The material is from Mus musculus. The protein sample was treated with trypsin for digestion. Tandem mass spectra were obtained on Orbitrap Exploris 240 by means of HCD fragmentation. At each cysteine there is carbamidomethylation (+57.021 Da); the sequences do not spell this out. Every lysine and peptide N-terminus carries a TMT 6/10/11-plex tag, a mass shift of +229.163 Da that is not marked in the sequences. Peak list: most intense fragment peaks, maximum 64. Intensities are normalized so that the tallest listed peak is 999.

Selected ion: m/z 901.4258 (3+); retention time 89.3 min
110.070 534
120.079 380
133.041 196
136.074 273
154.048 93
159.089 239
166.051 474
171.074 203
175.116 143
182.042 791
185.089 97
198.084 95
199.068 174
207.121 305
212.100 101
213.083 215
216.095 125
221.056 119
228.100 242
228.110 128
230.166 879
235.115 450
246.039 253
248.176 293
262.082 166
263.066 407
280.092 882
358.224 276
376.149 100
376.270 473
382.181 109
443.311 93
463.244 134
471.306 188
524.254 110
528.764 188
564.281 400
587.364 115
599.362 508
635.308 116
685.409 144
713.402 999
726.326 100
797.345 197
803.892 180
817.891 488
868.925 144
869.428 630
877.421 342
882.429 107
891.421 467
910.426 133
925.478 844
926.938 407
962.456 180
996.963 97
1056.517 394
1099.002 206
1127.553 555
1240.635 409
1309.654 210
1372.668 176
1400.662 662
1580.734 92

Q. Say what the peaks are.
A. 166.051 (y1); 280.092 (y2); 358.224 (b1); 471.306 (b2); 599.362 (b3); 713.402 (b4); 925.478 (b6); 1056.517 (b7); 1127.553 (b8); 1240.635 (b9); 1400.662 (b10); 817.891 (b12^2); 891.421 (b13^2); 926.938 (b14^2); 962.456 (b15^2); 1099.002 (b18^2); 216.095 (y2-CH4SO); 262.082 (y2-H2O); 263.066 (y2-NH3); 376.149 (y3-NH3); 996.963 (b16-H2O^2); 443.311 (a2); 685.409 (a4); 1372.668 (a10); 185.089 (int(PD-CO)); 207.121 (int(PH-CO)); 212.100 (int(NP)); 213.083 (int(PD)); 235.115 (int(PH)); 382.181 (int(PHF)); 524.254 (int(PHFAA)); 110.070 (H immonium); 120.079 (F immonium); 133.041 (C(cam) immonium); 230.166 (tag ion)

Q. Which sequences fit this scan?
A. QLQNPDMALCPHFAASEGLINM(+15.99)
Chance of being right: 99%
Close rivals: -

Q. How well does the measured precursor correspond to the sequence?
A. The error is -11.4 ppm, given a calculated m/z of 901.4361.

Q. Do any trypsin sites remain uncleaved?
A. No missed cleavages.